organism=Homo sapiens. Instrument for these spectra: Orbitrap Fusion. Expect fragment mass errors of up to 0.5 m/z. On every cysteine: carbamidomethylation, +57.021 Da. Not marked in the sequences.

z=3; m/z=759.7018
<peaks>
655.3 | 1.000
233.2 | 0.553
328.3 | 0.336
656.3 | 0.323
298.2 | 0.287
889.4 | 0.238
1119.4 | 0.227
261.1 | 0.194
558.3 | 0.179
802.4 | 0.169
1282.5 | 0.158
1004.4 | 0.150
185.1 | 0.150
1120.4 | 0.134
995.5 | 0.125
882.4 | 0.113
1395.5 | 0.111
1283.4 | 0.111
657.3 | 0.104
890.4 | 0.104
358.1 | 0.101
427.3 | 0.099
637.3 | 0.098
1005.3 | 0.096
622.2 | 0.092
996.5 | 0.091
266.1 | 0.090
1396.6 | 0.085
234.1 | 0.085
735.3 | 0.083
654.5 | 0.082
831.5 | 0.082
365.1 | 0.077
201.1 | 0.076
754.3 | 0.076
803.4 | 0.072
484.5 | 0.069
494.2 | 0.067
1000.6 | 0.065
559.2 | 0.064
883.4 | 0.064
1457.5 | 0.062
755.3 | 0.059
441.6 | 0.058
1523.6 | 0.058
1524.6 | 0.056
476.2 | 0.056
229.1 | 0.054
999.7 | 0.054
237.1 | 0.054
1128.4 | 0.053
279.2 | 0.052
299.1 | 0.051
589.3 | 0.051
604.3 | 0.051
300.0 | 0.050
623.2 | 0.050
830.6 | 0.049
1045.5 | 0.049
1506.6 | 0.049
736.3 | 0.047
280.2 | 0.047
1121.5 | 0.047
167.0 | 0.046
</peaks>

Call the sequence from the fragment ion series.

The precursor, m/z 759.7018 with charge state 3+, has neutral mass 2276.084 Da.

y ladder (C-terminus first), start = water + proton (19.018):
y? 185.1: +166.1 = a gap that this step does not resolve
y? 298.2: +113.1 = L/I
y? 427.3: +129.1 = E
y? 558.3: +131.0 = M
y? 655.3: +97.0 = P
y? 802.4: +147.1 = F
y? 889.4: +87.0 = S
y? 1004.4: +115.0 = D
y? 1119.4: +115.0 = D
y? 1282.5: +163.1 = Y
y? 1395.5: +113.0 = L/I
y? 1523.6: +128.1 = K/Q
Interval from the last y ion to the full peptide (MH+): 753.5 = a gap that this step does not resolve

In the b series, reading runs from the N-terminus and begins at a proton (1.007):
b2 261.1: +260.1 = perhaps E + M, or F + L/I, or L/I + M(+15.99), or P + Y (order unknown)
b? 754.3: +493.2 = a gap that this step does not resolve
b? 882.4: +128.1 = K/Q
b? 995.5: +113.1 = L/I

Sequence with mass gaps: <260.1><493.2>(K/Q)LYDDSFPMEL<166.1>. L is written for L/I.

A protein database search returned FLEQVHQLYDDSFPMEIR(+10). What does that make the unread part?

FL weighs 260.152, for the gap of 260.1.
EQVH weighs 493.228, for the gap of 493.2.
R(+10) weighs 166.109, for the gap of 166.1.
Calculated mass 2276.081 Da; observed 2276.084 Da.

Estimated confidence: 99%
Fragment ions:
167.0	y1-H2O
185.1	y1
233.2	a2
261.1	b2
298.2	y2
328.3	y5++
427.3	y3
558.3	y4
559.2	y4 iso1
589.3	a5
637.3	b10++ or y5-H2O
655.3	y5
656.3	y5 iso1
754.3	b6
802.4	y6
803.4	y6 iso1
882.4	b7
883.4	b7 iso1
889.4	y7
890.4	y7 iso1
995.5	b8
996.5	b8 iso1
1004.4	y8
1005.3	y8 iso1
1119.4	y9
1120.4	y9 iso1
1282.5	y10
1283.4	y10 iso1
1395.5	y11
1396.6	y11 iso1
1457.5	b12-H2O
1523.6	y12
1524.6	y12 iso1